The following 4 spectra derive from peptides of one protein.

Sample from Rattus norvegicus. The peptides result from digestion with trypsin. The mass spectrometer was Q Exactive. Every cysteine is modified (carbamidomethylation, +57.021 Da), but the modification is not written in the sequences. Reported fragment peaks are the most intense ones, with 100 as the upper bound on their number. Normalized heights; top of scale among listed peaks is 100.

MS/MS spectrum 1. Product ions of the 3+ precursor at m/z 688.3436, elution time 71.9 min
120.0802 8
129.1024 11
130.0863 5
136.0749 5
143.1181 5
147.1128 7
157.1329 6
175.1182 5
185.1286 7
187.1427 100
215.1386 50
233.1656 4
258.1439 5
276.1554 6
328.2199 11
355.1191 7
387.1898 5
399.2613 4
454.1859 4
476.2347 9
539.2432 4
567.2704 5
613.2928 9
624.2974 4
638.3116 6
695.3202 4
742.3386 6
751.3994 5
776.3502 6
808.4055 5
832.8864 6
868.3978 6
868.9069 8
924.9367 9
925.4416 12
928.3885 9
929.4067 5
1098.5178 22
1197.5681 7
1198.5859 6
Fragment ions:
y1 +K	147.1128
y2 +E	276.1554
y4 +AE	476.2347
y5 +H	613.2928
y6 +E	742.3386
y8 +AD	928.3885
y10 +GI	1098.5178
y11 +V	1197.5681
y14++ +GCH	776.3502
y15++ +L	832.8864
y16++ +A	868.3978
y17++ +L	924.9367
b2 +TL	215.1386
b3 +L	328.2199
b4 +A	399.2613
y1-H2O	129.1024
y1-NH3	130.0863
y2-H2O	258.1439
y3-H2O	387.1898
a2	187.1427
int. LA-CO	157.1329
int. LA	185.1286
int. GCH	355.1191
int. GCHV	454.1859
y16++ iso1	868.9069
y17++ iso1	925.4416
Suggested sequence: TLLALGCHVGIADEHAEEK [confident, 99%]

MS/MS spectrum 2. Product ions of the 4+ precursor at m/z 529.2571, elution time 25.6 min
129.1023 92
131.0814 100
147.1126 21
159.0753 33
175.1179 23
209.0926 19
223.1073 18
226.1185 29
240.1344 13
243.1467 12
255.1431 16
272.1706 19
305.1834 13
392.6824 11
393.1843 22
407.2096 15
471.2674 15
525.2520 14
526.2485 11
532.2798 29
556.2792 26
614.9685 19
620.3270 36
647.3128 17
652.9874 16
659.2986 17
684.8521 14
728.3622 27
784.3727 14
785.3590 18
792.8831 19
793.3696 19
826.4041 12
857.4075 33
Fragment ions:
y1 +R	175.1179
y2 +P	272.1706
y4 +QA	471.2674
y7 +PEE	826.4041
y9++ +ER	556.2792
y10++ +K	620.3270
y11++ +E	684.8521
y12++ +S	728.3622
y13++ +E	792.8831
y14++ +E	857.4075
b2 +SA	159.0753
b6	659.2986
b17+++	647.3128
y2-NH3	255.1431
y13-NH3++	784.3727
a2	131.0814
int. NK	243.1467
Suggested sequence: SANKEESEKERPEEQAPR [confident, 99%]

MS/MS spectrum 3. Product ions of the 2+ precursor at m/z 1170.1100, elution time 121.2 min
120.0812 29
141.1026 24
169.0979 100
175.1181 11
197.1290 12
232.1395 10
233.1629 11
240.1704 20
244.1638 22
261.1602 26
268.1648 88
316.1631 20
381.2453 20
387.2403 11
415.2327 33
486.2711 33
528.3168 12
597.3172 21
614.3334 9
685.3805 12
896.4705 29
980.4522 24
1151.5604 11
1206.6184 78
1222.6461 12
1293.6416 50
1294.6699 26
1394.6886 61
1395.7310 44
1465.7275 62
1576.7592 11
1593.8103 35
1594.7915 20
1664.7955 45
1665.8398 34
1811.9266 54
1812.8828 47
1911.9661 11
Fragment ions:
y1 +R	175.1181
y2 +G	232.1395
y7	896.4705
y10 +PNV	1206.6184
y11 +S	1293.6416
y12 +T	1394.6886
y13 +A	1465.7275
y14 +Q	1593.8103
y16 +FA	1811.9266
b2 +LF	261.1602
b5 +PAV	528.3168
y14-NH3	1576.7592
a2	233.1629
int. PA-CO	141.1026
int. PA	169.0979
int. PAV	268.1648
int. FPA	316.1631
int. FPAV	415.2327
int. PAVFA	486.2711
immonium F	120.0812
Suggested sequence: LFPAVFAQATSPNVFQFELGR [confident, 99%]

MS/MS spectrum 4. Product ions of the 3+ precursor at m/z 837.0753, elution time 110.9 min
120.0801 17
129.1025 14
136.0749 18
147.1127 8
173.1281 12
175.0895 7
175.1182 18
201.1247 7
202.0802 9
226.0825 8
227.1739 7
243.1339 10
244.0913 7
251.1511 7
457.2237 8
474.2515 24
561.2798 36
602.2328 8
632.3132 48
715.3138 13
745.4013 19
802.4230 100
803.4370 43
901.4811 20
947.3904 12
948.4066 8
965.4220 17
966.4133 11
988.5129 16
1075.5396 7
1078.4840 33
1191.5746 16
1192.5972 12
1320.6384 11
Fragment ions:
y1 +R	175.1182
y4 +PAM	474.2515
y5 +S	561.2798
y6 +A	632.3132
y7 +L	745.4013
y8 +G	802.4230
y9 +V	901.4811
y10 +S	988.5129
y11 +S	1075.5396
b5	602.2328
b6 +L	715.3138
b8 +SY	965.4220
b9 +L	1078.4840
b10 +L	1191.5746
b11 +E	1320.6384
y4-NH3	457.2237
b8-H2O	947.3904
a2	175.0895
int. NS	202.0802
int. EN-H2O	226.0825
int. LL	227.1739
int. LE	243.1339
int. EN	244.0913
immonium F	120.0801
immonium Y	136.0749
Suggested sequence: AMFDHLSYLLENSSVGLASPAMR [confident, 99%]

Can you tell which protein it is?
Ryanodine receptor 2 (Ryr2, B0LPN4).